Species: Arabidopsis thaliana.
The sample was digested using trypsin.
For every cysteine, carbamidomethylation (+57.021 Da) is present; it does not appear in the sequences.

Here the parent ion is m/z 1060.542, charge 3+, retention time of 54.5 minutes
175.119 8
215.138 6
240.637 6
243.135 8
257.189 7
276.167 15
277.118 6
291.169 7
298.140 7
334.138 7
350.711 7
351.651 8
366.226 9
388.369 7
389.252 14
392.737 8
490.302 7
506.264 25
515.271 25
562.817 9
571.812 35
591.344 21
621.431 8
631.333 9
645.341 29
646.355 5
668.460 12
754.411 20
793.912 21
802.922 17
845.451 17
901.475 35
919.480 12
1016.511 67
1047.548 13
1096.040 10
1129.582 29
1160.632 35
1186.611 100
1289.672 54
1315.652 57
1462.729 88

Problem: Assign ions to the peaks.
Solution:
1186.611 → y10
1462.729 → y12
1016.511 → y8
1315.652 → y11
1289.672 → b12
571.812 → b11-H2O 2+
1160.632 → b11
901.475 → y7
1129.582 → y9
645.341 → b12 2+
515.271 → b10-H2O 2+
793.912 → b15-H2O 2+
591.344 → y5
754.411 → y6
845.451 → b8
802.922 → b15 2+
276.167 → y2
389.252 → y3
1047.548 → b10
175.119 → y1
243.135 → internal IE
490.302 → y4
334.138 → internal FEG
277.118 → internal FE
215.138 → internal TL
646.355 → b6

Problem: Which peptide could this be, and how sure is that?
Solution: RTLSSTAQTTIEIDSLFEGIDFYTTITR, 0.99

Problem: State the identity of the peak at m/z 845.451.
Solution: m/z 845.451 is labelled b8, which refers to the first 8 residues (RTLSSTAQ), charge 1+.

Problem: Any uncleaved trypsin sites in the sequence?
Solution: Uncut after R1; total 1.

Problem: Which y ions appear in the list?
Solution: y1, y2, y3, y4, y5, y6, y7, y8, y9, y10, y11 and y12.

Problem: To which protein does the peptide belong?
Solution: Heat shock 70 kDa protein 4 (HSP70-4, Q9LHA8), residues 278 to 305; the same sequence is also encoded elsewhere (other genes: 1).